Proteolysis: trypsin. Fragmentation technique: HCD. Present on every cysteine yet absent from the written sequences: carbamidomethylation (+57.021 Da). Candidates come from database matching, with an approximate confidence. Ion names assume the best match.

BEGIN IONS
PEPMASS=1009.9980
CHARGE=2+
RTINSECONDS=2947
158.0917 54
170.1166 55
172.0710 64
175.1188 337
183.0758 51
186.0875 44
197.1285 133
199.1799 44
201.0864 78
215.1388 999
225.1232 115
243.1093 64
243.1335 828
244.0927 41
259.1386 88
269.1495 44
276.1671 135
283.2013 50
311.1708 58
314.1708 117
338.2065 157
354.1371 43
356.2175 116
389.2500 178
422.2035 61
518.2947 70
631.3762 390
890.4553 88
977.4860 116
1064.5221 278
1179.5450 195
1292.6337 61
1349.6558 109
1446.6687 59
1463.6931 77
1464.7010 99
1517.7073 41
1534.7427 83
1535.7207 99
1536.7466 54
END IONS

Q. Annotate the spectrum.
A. 158.0917 -> y1-NH3; 172.0710 -> int. NG; 175.1188 -> y1; 183.0758 -> int. EA-H2O; 186.0875 -> int. AN; 201.0864 -> int. EA; 215.1388 -> a2; 225.1232 -> b2-H2O; 243.1093 -> int. ANG; 243.1335 -> b2; 259.1386 -> y2-NH3; 276.1671 -> y2; 314.1708 -> int. LEA; 338.2065 -> b3-H2O; 356.2175 -> b3; 389.2500 -> y3; 518.2947 -> y4; 631.3762 -> y5; 890.4553 -> y8; 977.4860 -> y9; 1064.5221 -> y10; 1179.5450 -> y11; 1292.6337 -> y12; 1349.6558 -> y13; 1446.6687 -> y14-NH3; 1463.6931 -> y14; 1464.7010 -> y14 isotope; 1517.7073 -> y15-NH3; 1534.7427 -> y15

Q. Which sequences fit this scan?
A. EILEANGLDSSGSDLEITR, 0.99

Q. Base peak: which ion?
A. m/z: 215.1388 | Ion: a2 | Description: the first 2 residues (EI), charge 1+, minus CO

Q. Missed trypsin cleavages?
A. Zero missed sites.

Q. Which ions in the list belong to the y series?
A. y1, y2, y3, y4, y5, y8, y9, y10, y11, y12, y13, y14 and y15.

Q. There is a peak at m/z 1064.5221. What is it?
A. m/z 1064.5221 is identified as y10, representing the last 10 residues (SSGSDLEITR), charge 1+.